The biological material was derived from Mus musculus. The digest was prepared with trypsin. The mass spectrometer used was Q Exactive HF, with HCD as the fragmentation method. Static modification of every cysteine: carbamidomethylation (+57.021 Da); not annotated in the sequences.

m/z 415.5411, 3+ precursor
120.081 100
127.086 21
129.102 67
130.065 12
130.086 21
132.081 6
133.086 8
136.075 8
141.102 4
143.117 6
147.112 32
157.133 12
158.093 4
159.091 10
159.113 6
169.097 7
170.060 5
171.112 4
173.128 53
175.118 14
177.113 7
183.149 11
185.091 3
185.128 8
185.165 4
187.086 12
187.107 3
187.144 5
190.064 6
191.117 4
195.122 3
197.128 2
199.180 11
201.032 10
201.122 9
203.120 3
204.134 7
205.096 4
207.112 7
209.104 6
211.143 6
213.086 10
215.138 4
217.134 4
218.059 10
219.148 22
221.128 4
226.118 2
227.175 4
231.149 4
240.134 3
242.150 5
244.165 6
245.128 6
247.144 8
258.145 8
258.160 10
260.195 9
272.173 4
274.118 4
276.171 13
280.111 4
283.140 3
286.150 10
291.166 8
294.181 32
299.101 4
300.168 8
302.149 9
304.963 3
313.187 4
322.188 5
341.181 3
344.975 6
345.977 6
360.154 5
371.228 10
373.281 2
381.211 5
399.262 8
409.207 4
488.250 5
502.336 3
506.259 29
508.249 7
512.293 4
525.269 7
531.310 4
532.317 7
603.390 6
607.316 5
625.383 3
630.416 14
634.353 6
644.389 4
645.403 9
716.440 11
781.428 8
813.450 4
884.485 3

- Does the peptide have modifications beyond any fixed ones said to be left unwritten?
  No modification to report.

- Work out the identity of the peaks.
  y1 +K	147.11
y2 +F	294.18
y3 +D	409.21
y4 +P	506.26
y5 +K	634.35
y6 +F	781.43
b2 +GC	218.06
y1-H2O	129.10
y1-NH3	130.09
y2-H2O	276.17
y4-H2O	488.25
a2	190.06
int(KPD)	341.18
int(PDF)	360.15
imm F	120.08

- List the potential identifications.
  - GCFVFKPDFK 0.99

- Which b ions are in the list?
  b2.

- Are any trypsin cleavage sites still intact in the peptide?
  Zero.

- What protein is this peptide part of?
  Origin recognition complex subunit 3 (Orc3, Q9JK30), residues 16 to 25.

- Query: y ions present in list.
  y1, y2, y3, y4, y5 and y6.